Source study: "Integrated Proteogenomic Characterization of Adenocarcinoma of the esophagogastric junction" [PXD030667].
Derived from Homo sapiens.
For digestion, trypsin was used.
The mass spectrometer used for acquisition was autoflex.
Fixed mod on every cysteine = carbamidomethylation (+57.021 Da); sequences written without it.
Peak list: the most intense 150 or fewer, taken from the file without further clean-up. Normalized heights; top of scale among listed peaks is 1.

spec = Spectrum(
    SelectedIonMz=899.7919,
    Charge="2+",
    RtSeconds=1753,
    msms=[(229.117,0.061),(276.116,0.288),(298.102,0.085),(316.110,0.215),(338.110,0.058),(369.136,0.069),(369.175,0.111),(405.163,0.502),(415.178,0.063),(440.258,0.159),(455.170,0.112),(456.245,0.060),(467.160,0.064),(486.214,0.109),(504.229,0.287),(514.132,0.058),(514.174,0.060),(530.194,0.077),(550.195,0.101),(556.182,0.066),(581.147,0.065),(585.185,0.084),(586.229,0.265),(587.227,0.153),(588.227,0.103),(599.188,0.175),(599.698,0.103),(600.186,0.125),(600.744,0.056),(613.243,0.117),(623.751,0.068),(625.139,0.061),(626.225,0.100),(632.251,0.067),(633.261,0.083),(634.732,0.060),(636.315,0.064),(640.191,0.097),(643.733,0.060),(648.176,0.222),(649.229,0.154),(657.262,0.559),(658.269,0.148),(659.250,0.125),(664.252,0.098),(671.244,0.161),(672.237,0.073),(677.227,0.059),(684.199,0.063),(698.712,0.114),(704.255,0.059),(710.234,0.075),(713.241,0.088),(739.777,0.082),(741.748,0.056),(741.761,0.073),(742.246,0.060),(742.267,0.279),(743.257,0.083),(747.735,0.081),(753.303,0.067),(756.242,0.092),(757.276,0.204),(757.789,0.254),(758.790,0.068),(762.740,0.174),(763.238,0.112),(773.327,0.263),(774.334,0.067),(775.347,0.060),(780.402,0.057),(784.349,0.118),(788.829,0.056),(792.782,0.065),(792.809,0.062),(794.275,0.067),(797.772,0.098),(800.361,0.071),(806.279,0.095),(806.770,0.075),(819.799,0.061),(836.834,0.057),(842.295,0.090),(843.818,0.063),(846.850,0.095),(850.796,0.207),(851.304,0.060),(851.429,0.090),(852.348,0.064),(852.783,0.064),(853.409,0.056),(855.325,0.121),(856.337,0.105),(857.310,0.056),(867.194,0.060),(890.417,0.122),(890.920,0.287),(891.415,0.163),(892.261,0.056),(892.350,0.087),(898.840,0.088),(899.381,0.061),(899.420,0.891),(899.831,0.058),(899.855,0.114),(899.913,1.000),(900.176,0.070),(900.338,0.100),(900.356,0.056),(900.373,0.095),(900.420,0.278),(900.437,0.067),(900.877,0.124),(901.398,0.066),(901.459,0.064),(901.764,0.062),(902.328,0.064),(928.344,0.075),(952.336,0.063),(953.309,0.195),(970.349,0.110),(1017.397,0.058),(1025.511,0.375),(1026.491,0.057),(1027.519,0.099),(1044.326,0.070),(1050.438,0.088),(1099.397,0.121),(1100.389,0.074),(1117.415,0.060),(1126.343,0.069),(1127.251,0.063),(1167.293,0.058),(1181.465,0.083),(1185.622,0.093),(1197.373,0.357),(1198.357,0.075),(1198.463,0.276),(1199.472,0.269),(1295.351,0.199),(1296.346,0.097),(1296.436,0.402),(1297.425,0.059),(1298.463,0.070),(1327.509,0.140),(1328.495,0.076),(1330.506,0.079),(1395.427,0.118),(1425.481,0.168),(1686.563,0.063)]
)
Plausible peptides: {"AVS(+79.97)EGCAS(+79.97)EDEVEGEA": "99%"}
Modified residues: phosphorylation on S3 and phosphorylation on S8
Molecular formula: C63H101N17O38P2S
Calculated mass: 1797.5689 Da
Mass error: +0.2 ppm
Explained intensity: 25%
Observed mass: 1797.569 Da
Residues whose order the peaks leave open: A1-S3, G5-C6, S8-D10, G14-A16
Labelled peaks: y3 276.116, y4 405.163, y5 504.229, y6 633.261, y9 1044.326, b3 338.110, b4 467.160, b6 684.199, b11 1295.351, y5-H2O 486.214, y10-H3PO4 1017.397, b4-H3PO4 369.175, b6-H3PO4 586.229, b7-H3PO4 657.262, b9-H3PO4 953.309, b11-H3PO4 1197.373, b12-H3PO4 1296.436, b13-H3PO4 1425.481, parent-H3PO4++ 850.796, int EGE-H2O 298.102, int EGE 316.110, int EVEG 415.178, b7-H3PO4 13C 658.269, parent-H3PO4++ 13C 851.304, b11 13C 1296.346